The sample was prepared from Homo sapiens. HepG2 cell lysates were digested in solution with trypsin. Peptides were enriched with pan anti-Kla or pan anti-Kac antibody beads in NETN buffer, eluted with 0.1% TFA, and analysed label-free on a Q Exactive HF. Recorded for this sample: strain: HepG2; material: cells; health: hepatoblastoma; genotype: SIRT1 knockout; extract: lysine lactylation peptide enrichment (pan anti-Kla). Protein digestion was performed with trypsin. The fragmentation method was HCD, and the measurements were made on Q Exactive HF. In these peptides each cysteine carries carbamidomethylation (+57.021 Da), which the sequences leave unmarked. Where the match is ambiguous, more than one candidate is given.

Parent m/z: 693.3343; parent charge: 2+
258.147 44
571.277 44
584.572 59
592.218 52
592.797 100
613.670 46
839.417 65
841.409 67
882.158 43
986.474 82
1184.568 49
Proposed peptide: NSPTFK[+72.0211]SFEEK
Estimated probability: 0.30
Alternatives: other (confidence 0.70)
Precursor neutral mass: 1384.654 Da
Annotated peaks:
ion	m/z
y2-H2O	258.147
y9²⁺	592.797
y6	839.417
y7	986.474
y9	1184.568